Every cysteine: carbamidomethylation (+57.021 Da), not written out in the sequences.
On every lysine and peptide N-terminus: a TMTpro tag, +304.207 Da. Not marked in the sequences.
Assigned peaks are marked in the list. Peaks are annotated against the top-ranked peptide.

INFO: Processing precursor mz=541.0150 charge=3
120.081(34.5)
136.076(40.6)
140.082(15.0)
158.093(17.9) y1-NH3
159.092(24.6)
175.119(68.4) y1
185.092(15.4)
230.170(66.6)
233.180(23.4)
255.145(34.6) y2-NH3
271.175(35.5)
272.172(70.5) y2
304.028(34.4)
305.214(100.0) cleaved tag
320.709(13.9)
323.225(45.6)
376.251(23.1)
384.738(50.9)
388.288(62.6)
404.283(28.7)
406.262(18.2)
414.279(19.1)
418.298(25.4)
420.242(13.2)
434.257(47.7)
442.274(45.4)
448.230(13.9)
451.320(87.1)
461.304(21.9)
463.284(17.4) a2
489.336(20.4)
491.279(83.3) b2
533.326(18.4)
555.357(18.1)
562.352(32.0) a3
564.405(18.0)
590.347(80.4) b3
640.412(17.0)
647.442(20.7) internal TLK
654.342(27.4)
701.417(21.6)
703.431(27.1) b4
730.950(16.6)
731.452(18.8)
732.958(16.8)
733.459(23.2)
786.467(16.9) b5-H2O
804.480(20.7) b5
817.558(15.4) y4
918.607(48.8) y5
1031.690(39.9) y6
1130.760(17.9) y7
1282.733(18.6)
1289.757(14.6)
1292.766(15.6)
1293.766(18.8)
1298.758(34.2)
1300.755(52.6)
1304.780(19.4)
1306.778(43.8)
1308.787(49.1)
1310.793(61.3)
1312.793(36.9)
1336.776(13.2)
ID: GEVITLKPR [99%]
Modified residues: only the fixed ones
Mass error: +0.7 ppm
Explained intensity: 34%
Source protein: Dihydropyrimidinase (Dpys, Q63150)
Residues: 495-503
Neutral mass: 1620.023 Da
Order not shown by the fragments: G1-E2, L6-K7

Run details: The origin of the sample is Rattus norvegicus. The sample: strain: Wistar (RjHan:WI), male; material: liver; fraction: 1. Proteins were proteolysed with trypsin. Data were collected with HCD fragmentation on Q Exactive HF.